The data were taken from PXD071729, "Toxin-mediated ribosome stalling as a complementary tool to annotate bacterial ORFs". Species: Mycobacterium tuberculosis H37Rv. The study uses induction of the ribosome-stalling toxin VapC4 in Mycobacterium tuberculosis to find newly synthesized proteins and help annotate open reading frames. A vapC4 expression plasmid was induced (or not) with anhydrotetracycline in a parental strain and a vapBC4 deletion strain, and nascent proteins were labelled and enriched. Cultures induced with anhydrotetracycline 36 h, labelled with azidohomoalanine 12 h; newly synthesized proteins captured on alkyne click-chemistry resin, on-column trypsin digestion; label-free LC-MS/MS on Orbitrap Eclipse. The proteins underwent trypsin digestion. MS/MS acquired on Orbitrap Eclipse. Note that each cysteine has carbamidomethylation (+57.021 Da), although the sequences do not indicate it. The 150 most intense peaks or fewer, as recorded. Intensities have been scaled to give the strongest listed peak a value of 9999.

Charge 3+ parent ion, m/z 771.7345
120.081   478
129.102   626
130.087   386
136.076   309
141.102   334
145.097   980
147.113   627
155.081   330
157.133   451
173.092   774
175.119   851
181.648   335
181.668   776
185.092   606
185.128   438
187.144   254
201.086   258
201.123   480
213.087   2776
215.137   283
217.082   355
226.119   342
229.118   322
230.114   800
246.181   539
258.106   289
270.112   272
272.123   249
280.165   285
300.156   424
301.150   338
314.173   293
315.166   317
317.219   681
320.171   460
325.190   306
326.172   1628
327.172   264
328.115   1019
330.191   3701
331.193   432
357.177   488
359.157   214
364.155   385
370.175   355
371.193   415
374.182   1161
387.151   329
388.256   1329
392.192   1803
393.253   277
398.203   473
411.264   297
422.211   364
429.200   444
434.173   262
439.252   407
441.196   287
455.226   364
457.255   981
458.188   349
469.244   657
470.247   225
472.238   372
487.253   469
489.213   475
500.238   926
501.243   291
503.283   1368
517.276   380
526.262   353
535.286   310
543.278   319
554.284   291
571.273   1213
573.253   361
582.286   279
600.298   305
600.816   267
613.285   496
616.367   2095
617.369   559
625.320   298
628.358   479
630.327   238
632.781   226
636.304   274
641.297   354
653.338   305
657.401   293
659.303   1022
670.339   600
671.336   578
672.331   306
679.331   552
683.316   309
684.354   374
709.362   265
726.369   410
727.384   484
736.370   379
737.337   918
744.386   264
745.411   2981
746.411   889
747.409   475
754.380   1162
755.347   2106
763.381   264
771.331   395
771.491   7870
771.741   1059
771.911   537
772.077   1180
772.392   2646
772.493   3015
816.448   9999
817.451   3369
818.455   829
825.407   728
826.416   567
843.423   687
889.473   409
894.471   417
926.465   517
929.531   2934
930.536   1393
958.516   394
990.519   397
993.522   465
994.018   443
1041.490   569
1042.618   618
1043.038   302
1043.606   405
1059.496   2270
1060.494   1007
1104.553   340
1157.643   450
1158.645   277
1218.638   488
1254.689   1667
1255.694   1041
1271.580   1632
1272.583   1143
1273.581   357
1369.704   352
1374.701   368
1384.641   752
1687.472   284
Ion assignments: 147.113 y1, 246.181 y2, 317.219 y3, 388.256 y4, 503.283 y5, 616.367 y6, 745.411 y7, 816.448 y8, 929.531 y9, 1042.618 y10, 1157.643 y11, 1254.689 y12, 173.092 b2, 230.114 b3, 301.150 b4, 487.253 b6, 659.303 b8, 843.423 b10, 1059.496 b12, 1271.580 b14, 129.102 y1-H2O, 130.087 y1-NH3, 155.081 b2-H2O, 370.175 b5-H2O, 469.244 b6-H2O, 526.262 b7-H2O, 754.380 b9-H2O, 825.407 b10-H2O, 926.465 b11-H2O, 1041.490 b12-H2O, 145.097 a2, 157.133 internal LA-CO, 185.092 internal DP-CO, 185.128 internal LA, 201.086 internal AE, 201.123 internal DL-CO, 213.087 internal DP, 217.082 internal TD, 229.118 internal DL, 272.123 internal VGD, 300.156 internal DLA, 314.173 internal IAE, 315.166 internal GASV, 326.172 internal PDL, 328.115 internal DPD, 357.177 internal GDLA, 359.157 internal SVGD, 371.193 internal IDAA, 429.200 internal AEID, 439.252 internal PDLI, 441.196 internal DPDL, 327.172 internal PDL isotope, 470.247 b6-H2O isotope, 617.369 y6 isotope, 746.411 y7 isotope, 747.409 y7 2nd isotope, 817.451 y8 isotope, 818.455 y8 2nd isotope, 826.416 b10-H2O isotope, 930.536 y9 isotope, 1060.494 b12 isotope, 1158.645 y11 isotope, 1255.694 y12 isotope, 1272.583 b14 isotope, 1273.581 b14 2nd isotope
Rank 1: TAGASVGDLATDPDLIAEIDAAVK - 99%
Modifications: none; Molecular formula: C99H165N25O38; Precursor error: +3.0 ppm; Intensity explained: 53%; Bond coverage: 18 of 23; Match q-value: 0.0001; Protein: Long-chain-fatty-acid--CoA ligase FadD15 (fadD15, O53521); Species: Mycobacterium tuberculosis; Order not shown by the fragments: T1-A2, S5-V6, G7-D8, L9-A10, T11-D12